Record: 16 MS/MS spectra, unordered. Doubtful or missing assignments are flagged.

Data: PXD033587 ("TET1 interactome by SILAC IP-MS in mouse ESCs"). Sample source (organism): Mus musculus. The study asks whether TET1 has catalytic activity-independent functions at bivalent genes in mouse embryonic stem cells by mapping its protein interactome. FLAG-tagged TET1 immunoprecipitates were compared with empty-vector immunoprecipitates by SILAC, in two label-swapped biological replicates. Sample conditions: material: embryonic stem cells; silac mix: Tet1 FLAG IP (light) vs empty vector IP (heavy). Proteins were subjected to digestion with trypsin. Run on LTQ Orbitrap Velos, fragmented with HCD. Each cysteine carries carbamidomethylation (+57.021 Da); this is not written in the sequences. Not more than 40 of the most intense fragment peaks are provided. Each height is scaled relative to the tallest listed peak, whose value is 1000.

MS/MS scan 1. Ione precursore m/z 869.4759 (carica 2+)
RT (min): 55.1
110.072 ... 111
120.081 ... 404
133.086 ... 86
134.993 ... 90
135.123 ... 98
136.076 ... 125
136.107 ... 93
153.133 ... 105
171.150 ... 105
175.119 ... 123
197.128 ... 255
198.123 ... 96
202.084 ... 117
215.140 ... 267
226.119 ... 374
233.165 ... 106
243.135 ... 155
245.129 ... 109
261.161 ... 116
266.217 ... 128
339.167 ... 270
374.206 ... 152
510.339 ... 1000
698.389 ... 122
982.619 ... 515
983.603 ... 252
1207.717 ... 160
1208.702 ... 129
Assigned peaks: 153.133 (y(1) +K(+6)), 266.217 (y(2) +L), 510.339 (y(4) +PF), 982.619 (y(8)), 1207.717 (y(10) +PQ), 243.135 (b(2) +EL), 135.123 (y(1)-H2O), 136.107 (y(1)-NH3), 339.167 (b(3)-H2O), 215.140 (a(2)), 197.128 (VP internal), 198.123 (PQ-CO internal), 202.084 (NS internal), 226.119 (PQ internal), 233.165 (FL-CO internal), 245.129 (PF internal), 261.161 (FL internal), 374.206 (PYL internal), 698.389 (PQPYLV internal), 120.081 (Imm-F), 136.076 (Imm-Y)
Candidate: ELNSSPQPYLVPFLK(+6) [fairly confident]
PTMs: a heavy SILAC label on K15 | From protein: TATA-box binding protein associated factor 4 (Taf4, E9QAP7) | Protein positions: 602-616

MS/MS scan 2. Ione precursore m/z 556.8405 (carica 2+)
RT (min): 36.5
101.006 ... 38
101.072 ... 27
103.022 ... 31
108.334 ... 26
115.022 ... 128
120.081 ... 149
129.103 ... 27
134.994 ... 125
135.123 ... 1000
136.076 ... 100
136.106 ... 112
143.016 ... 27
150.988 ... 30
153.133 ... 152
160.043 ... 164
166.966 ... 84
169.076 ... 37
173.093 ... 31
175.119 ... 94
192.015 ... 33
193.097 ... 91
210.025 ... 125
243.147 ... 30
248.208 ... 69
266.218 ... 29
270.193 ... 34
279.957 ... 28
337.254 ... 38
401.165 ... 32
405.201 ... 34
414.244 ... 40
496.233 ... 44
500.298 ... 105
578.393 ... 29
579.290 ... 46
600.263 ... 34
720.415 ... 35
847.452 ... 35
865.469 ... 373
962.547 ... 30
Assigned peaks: 153.133 (y(1) +K(+6)), 266.218 (y(2) +I), 337.254 (y(3) +A), 578.393 (y(5) +LQ), 865.469 (y(8) +GDD), 500.298 (y(9)++ +K(+6)), 248.208 (b(2) +LK(+6)), 847.452 (b(8)), 135.123 (y(1)-H2O), 136.106 (y(1)-NH3), 401.165 (GDDL internal), 101.072 (Imm-Q)
Candidate: LK(+6)GDDLQAIK(+6) [confident]
PTMs: a heavy SILAC label on K2 and a heavy SILAC label on K10 | From protein: Heterogeneous nuclear ribonucleoproteins C1/C2 (Hnrnpc, Q9Z204) | Protein positions: 189-198

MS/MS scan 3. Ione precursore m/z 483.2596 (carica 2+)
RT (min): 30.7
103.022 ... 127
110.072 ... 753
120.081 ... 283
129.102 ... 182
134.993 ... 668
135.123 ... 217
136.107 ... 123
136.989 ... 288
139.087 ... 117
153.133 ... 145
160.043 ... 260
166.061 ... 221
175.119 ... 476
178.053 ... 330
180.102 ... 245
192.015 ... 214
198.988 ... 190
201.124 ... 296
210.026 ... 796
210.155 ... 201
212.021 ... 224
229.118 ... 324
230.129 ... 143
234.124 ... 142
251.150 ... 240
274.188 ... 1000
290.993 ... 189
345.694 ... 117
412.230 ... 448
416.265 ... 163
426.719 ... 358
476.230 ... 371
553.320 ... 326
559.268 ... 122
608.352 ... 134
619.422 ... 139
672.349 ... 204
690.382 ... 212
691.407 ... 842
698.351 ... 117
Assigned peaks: 153.133 (y(1) +K(+6)), 210.155 (y(2) +G), 426.719 (y(7)++), 251.150 (b(2) +IH), 135.123 (y(1)-H2O), 136.107 (y(1)-NH3), 698.351 (y(6)-NH3), 110.072 (Imm-H), 120.081 (Imm-F)
Candidate: IHQETFGK(+6) [leaning]

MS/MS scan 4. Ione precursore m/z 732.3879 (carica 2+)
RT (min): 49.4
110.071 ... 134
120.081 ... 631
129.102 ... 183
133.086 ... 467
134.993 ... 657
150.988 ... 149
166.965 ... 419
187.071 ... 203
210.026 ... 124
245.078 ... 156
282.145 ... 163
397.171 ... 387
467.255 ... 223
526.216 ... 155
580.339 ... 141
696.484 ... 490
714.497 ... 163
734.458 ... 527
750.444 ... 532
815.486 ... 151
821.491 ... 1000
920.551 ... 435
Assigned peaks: 467.255 (y(4)), 580.339 (y(5) +I), 750.444 (y(7) +GI), 920.551 (y(9) +VA), 187.071 (b(2) +EG), 282.145 (b(3)-H2O), 397.171 (b(4)-H2O), 526.216 (b(5)-H2O), 245.078 (DE internal)
Candidate: EGLDEVAGIINEAK(+6) [fairly confident]
PTMs: a heavy SILAC label on K14 | From protein: Cytoskeleton-associated protein 5 (Ckap5, A2AGT5) | Protein positions: 879-892

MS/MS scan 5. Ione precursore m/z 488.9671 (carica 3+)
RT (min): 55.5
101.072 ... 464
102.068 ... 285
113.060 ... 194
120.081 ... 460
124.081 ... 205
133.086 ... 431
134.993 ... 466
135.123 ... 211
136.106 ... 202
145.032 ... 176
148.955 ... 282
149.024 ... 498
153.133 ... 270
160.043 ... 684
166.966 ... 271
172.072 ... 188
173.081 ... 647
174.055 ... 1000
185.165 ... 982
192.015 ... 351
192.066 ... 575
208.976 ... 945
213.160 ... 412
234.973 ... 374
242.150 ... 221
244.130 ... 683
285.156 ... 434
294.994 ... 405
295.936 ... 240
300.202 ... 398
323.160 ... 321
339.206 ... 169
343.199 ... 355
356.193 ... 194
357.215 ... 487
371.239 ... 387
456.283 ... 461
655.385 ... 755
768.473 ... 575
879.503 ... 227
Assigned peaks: 153.133 (y(1) +K(+6)), 300.202 (y(2) +F), 371.239 (y(3) +A), 655.385 (y(6) +GNI), 768.473 (y(7) +L), 213.160 (b(2) +VI), 357.215 (b(4) +SG), 456.283 (b(5) +V), 135.123 (y(1)-H2O), 136.106 (y(1)-NH3), 879.503 (y(8)-NH3), 339.206 (b(4)-H2O), 185.165 (a(2)), 244.130 (SGV internal), 285.156 (LGN internal), 356.193 (GNIA internal), 101.072 (Imm-Q), 120.081 (Imm-F)
Candidate: VISGVLQLGNIAFK(+6) [confident]
PTMs: a heavy SILAC label on K14 | From protein: Myosin-9 (Myh9, Q8VDD5) | Protein positions: 342-355

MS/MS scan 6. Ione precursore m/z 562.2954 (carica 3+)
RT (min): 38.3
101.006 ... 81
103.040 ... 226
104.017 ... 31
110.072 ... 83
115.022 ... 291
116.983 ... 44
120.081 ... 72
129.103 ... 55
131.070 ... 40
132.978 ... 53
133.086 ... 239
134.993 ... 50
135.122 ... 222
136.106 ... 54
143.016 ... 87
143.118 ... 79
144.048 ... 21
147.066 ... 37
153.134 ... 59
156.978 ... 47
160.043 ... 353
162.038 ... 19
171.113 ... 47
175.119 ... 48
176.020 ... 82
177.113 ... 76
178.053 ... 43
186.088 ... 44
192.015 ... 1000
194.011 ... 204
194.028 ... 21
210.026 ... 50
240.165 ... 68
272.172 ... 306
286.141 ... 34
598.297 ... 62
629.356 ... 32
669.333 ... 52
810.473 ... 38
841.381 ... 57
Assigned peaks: 153.134 (y(1) +K(+6)), 240.165 (y(2) +S), 629.356 (y(5) +ELF), 135.122 (y(1)-H2O), 136.106 (y(1)-NH3), 272.172 (b(5)-H2O++), 110.072 (Imm-H), 120.081 (Imm-F)
Candidate: K(+6)QQGLDENHELFSK(+6) [tentative]

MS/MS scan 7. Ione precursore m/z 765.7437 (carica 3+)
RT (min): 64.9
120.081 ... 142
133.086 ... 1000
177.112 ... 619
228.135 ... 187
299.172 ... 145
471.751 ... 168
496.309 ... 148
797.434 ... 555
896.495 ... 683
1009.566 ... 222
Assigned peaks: 496.309 (y(4)), 797.434 (y(7) +SVD), 228.135 (b(2) +IN), 299.172 (b(3) +A)
Candidate: INALTAASEAACLIVSVDETIK(+6) [tentative]

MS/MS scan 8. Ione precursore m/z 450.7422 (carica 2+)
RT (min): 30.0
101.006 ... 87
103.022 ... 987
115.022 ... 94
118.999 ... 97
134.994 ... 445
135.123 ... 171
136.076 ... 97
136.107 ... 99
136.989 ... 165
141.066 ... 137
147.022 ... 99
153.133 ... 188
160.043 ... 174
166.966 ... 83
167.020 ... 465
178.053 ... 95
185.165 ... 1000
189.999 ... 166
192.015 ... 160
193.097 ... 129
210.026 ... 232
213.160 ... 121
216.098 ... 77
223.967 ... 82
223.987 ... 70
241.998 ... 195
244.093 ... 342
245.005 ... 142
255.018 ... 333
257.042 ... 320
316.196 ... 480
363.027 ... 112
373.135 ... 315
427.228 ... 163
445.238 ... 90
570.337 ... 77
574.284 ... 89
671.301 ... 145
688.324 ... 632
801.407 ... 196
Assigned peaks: 153.133 (y(1) +K(+6)), 316.196 (y(2) +Y), 445.238 (y(3) +E), 574.284 (y(4) +E), 688.324 (y(5) +N), 801.407 (y(6) +I), 213.160 (b(2) +VI), 135.123 (y(1)-H2O), 136.107 (y(1)-NH3), 427.228 (y(3)-H2O), 671.301 (y(5)-NH3), 185.165 (a(2)), 373.135 (NEE internal), 136.076 (Imm-Y)
Candidate: VINEEYK(+6) [confident]
PTMs: a heavy SILAC label on K7

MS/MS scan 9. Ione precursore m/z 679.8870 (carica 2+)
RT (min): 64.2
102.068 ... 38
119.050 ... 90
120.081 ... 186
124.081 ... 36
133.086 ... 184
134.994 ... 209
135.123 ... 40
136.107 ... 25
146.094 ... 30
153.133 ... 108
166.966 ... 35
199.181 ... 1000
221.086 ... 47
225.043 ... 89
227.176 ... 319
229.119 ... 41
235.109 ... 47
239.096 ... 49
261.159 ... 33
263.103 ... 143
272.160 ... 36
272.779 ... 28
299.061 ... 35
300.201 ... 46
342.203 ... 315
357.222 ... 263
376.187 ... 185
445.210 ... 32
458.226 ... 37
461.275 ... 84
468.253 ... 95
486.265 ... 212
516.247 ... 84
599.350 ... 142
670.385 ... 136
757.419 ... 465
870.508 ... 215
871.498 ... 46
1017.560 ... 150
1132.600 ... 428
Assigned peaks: 153.133 (y(1) +K(+6)), 300.201 (y(2) +F), 357.222 (y(3) +G), 486.265 (y(4) +E), 599.350 (y(5) +L), 670.385 (y(6) +A), 757.419 (y(7) +S), 870.508 (y(8) +L), 1017.560 (y(9) +F), 1132.600 (y(10) +D), 227.176 (b(2) +II), 342.203 (b(3) +D), 135.123 (y(1)-H2O), 136.107 (y(1)-NH3), 468.253 (y(4)-H2O), 199.181 (a(2)), 229.119 (ID internal), 235.109 (DF-CO internal), 261.159 (FL internal), 263.103 (DF internal), 272.160 (LSA internal), 376.187 (IDF internal), 120.081 (Imm-F)
Candidate: IIDFLSALEGFK(+6) [confident]
PTMs: a heavy SILAC label on K12 | From protein: DNA mismatch repair protein Msh6 (Msh6, P54276) | Protein positions: 852-863

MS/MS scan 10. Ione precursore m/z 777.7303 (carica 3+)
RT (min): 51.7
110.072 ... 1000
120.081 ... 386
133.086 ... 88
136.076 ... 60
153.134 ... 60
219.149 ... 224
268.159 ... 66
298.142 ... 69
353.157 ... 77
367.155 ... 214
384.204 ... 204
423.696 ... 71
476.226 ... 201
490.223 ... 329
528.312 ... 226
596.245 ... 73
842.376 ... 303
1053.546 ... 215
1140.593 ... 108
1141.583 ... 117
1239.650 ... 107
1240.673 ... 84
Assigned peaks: 153.134 (y(1) +K(+6)), 268.159 (y(2) +D), 528.312 (y(4) +FL), 1053.546 (y(9)), 1140.593 (y(10) +S), 1239.650 (y(11) +V), 384.204 (b(3) +FVH), 842.376 (b(7)), 490.223 (b(8)++ +H), 219.149 (a(2)), 298.142 (PEA internal), 110.072 (Imm-H), 120.081 (Imm-F)
Candidate: FVHSENQHLVSPEALDFLDK(+6) [fairly confident]
PTMs: a heavy SILAC label on K20 | From protein: Casein kinase II subunit alpha (Csnk2a1, Q60737) | Protein positions: 284-303

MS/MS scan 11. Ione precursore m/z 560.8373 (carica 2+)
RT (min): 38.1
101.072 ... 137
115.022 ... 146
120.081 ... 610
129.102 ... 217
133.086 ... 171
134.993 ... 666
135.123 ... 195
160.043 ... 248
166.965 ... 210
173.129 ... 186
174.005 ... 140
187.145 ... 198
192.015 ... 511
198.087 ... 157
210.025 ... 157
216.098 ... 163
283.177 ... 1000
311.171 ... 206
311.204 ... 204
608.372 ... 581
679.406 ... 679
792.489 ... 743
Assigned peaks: 311.204 (y(3) +SAK(+6)), 608.372 (y(6) +PTV), 679.406 (y(7) +A), 792.489 (y(8) +L), 216.098 (b(3) +GGT), 135.123 (y(1)-H2O), 198.087 (b(3)-H2O), 311.171 (b(4)-H2O)
Candidate: GGTILAPTVSAK(+6) [fairly confident]
PTMs: a heavy SILAC label on K12 | From protein: Probable ATP-dependent RNA helicase DDX46 (Ddx46, Q569Z5) | Protein positions: 884-895

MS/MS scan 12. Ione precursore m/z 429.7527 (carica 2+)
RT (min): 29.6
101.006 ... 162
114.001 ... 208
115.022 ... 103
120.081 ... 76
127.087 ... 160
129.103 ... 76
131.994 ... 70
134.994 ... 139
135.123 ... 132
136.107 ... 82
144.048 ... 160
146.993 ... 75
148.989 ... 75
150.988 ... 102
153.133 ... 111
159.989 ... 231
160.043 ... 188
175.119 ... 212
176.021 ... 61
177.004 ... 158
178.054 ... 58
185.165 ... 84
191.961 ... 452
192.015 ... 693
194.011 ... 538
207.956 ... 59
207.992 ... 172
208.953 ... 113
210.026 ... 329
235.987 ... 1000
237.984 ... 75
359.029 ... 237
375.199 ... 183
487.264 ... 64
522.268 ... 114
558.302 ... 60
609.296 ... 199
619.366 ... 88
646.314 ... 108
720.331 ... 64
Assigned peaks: no assignments
Candidate: no reliable match

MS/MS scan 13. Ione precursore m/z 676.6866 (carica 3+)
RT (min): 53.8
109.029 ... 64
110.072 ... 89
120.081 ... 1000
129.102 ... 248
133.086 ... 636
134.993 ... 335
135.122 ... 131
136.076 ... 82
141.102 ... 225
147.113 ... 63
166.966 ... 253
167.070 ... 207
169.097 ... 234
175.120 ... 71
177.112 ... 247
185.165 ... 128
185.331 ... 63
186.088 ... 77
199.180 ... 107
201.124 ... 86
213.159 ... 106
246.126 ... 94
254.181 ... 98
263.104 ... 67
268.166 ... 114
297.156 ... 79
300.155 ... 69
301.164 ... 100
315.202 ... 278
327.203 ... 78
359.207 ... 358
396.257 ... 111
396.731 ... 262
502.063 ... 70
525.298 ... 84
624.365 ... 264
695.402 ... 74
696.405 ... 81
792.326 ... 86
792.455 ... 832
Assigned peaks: 254.181 (y(2) +TK(+6)), 396.257 (y(4) +AA), 525.298 (y(5) +E), 624.365 (y(6) +V), 695.402 (y(7) +A), 792.455 (y(8) +P), 396.731 (y(8)++), 213.159 (b(2) +LV), 135.122 (y(1)-H2O), 185.165 (a(2)), 268.166 (PAV internal), 300.155 (AVE internal), 120.081 (Imm-F)
Candidate: LVSQDNFGFDLPAVEAATK(+6) [fairly confident]
PTMs: a heavy SILAC label on K19 | From protein: Spectrin beta chain, non-erythrocytic 1 (Sptbn1, Q62261) | Protein positions: 444-462

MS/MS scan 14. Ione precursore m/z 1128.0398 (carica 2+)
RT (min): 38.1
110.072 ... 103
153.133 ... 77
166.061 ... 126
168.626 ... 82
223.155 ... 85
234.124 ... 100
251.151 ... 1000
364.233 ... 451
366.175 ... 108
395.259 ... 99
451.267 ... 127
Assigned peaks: 153.133 (y(1) +K(+6)), 395.259 (y(3) +LE), 251.151 (b(2) +LH), 364.233 (b(3) +I), 451.267 (b(4) +S), 223.155 (a(2)), 110.072 (Imm-H)
Candidate: LHISPSNM(ox)TNQNTNEYLEK(+6) [fairly confident]
PTMs: oxidation on M8 and a heavy SILAC label on K19 | From protein: Histone deacetylase 1 (Hdac1, O09106) | Protein positions: 343-361

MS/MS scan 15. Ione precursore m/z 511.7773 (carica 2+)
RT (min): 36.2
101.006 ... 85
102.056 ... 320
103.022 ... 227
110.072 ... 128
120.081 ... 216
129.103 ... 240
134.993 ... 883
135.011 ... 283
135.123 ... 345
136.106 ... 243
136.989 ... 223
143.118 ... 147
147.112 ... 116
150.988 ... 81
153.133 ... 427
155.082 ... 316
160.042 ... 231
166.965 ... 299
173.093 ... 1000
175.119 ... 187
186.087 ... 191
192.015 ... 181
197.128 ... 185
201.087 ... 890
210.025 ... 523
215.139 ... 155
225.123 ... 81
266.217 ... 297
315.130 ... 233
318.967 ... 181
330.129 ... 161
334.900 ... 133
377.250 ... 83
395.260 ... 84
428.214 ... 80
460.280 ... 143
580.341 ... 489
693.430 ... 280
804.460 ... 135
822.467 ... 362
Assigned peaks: 153.133 (y(1) +K(+6)), 266.217 (y(2) +L), 395.260 (y(3) +E), 580.341 (y(5) +GQ), 693.430 (y(6) +L), 822.467 (y(7) +E), 201.087 (b(2) +AE), 330.129 (b(3) +E), 135.123 (y(1)-H2O), 136.106 (y(1)-NH3), 377.250 (y(3)-H2O), 804.460 (y(7)-H2O), 173.093 (a(2)), 186.087 (GQ internal), 315.130 (GQE internal), 428.214 (ELGQ internal), 102.056 (Imm-E)
Candidate: AEELGQELK(+6) [confident]
PTMs: a heavy SILAC label on K9 | From protein: Nuclear mitotic apparatus protein 1 (Numa1, E9Q7G0) | Protein positions: 1318-1326

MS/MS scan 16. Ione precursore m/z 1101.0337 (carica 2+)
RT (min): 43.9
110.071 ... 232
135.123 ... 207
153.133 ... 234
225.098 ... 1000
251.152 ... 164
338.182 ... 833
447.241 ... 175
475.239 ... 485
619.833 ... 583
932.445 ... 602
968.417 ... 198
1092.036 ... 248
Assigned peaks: 153.133 (y(1) +K(+6)), 932.445 (y(15)++), 225.098 (b(2) +SH), 338.182 (b(3) +I), 475.239 (b(4) +H), 135.123 (y(1)-H2O), 1092.036 (precursor-H2O++), 251.152 (HI internal), 110.071 (Imm-H)
Candidate: SHIHSQCEELQTEVEQLK(+6) [fairly confident]
PTMs: a heavy SILAC label on K18 | From protein: MORC family CW-type zinc finger protein 3 (Morc3, F7BJB9) | Protein positions: 848-865